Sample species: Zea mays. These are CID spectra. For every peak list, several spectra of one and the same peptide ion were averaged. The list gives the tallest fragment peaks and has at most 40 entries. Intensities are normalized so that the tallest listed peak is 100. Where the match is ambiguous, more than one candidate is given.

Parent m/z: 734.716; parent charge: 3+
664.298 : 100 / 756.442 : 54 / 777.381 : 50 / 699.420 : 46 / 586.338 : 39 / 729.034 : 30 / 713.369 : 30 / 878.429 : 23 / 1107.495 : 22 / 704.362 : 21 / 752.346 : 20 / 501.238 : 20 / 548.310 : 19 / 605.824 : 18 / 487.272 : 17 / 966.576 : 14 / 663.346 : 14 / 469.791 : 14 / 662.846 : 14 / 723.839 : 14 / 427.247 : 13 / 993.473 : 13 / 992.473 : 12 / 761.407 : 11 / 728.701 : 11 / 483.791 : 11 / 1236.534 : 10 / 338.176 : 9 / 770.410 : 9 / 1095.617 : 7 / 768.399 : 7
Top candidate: IHHVVIGPLEDNTIYYYR
Match probability: 99%
Modifications: none
Formula: C103H152N26O28
Share of listed intensity explained: 94%
Explained peaks: 338.176: y_2, 427.247: b_8^2, 483.791: b_9^2, 487.272: b_4, 501.238: y_3, 548.310: b_10^2, 586.338: b_5, 605.824: b_11^2, 662.846: b_12^2, 663.346: b_12^2+i, 664.298: y_4, 699.420: b_6, 704.362: b_13-H2O^2, 713.369: b_13^2, 723.839: y_11^2, 728.701: prec-H2O^3, 729.034: prec-NH3^3, 752.346: y_12^2, 756.442: b_7, 777.381: y_5, 878.429: y_6, 966.576: b_9, 992.473: y_7, 993.473: y_7+i, 1095.617: b_10, 1107.495: y_8, 1236.534: y_9